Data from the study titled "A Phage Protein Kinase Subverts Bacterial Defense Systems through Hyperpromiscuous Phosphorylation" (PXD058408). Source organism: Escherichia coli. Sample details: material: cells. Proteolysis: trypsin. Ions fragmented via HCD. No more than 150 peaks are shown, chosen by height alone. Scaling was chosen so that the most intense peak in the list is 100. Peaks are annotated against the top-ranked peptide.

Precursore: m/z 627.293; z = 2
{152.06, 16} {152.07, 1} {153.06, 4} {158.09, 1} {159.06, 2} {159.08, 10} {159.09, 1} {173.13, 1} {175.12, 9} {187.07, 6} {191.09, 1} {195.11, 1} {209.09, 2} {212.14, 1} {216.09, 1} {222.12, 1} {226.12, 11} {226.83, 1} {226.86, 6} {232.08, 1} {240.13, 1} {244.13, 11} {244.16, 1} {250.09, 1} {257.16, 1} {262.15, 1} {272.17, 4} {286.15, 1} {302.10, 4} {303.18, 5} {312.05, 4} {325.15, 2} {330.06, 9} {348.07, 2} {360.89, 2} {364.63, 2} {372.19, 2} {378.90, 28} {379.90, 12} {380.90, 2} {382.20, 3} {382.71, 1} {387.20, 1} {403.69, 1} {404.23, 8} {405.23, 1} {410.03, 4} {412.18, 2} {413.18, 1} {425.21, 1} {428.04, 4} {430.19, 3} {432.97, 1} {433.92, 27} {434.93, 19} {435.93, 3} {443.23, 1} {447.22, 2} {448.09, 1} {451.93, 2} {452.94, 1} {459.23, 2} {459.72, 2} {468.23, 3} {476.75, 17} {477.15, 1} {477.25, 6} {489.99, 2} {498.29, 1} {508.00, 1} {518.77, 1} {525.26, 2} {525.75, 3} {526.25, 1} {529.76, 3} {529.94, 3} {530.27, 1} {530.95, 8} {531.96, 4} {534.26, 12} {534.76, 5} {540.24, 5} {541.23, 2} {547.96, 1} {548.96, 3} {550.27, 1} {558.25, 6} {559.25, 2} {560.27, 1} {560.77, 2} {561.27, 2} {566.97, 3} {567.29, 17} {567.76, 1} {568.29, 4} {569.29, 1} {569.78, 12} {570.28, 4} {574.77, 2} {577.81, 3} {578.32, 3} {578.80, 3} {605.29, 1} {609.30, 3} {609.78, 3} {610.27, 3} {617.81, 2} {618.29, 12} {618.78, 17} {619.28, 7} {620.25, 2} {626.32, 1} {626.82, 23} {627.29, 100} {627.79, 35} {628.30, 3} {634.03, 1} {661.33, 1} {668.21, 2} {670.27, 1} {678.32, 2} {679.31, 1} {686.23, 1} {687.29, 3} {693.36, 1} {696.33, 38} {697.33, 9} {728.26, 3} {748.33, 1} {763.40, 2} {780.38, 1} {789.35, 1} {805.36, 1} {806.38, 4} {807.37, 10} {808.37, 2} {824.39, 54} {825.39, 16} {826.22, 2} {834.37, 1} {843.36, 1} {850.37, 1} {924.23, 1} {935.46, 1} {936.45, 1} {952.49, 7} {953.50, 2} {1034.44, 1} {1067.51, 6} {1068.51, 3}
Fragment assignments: y1 175.12, y3 303.18, y4 404.23, y5 567.29, y6 696.33, y7 824.39, y8 952.49, y8^2 476.75, y9 1067.51, y9^2 534.26, y10^2 569.78, b2 187.07, b3 302.10, b4 430.19, b5 558.25, b6 687.29, b10^2 540.24, y1-NH3 158.09, y3-NH3 286.15, y4-NH3 387.20, y5-NH3 550.27, y6-H2O 678.32, y6-NH3 679.31, y7-H2O 806.38, y7-NH3 807.37, y7-H2O^2 403.69, y8-NH3 935.46, y8-NH3^2 468.23, y9-H2O^2 525.26, y9-NH3^2 525.75, y10-H2O^2 560.77, y10-NH3^2 561.27, b4-H2O 412.18, b6-NH3 670.27, a2 159.08, parent-H2O^2 618.29, parent-NH3^2 618.78, parent^2 627.29, DK internal 244.13, KQ internal 257.16, DKQ internal 372.19, ADKQ internal 443.23, y4 iso1 405.23, y8^2 iso1 477.25, y9-NH3^2 iso1 526.25, y9^2 iso1 534.76, b5 iso1 559.25, y5 iso1 568.29, y10^2 iso1 570.28, parent-NH3^2 iso1 619.28, parent^2 iso1 627.79, parent^2 iso2 628.30, y6 iso1 697.33, y7-NH3 iso1 808.37, y7 iso1 825.39, y8 iso1 953.50, y9 iso1 1068.51
Best hit: DADKQEYTGAR - 99%
Elemental formula: C51H80N16O21; Calculated mass: 1252.5684 Da; Intensity explained: 63%; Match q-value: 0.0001; From protein: ATP-dependent RNA helicase HrpA (hrpA, P43329); Residues whose order the peaks leave open: G9-A10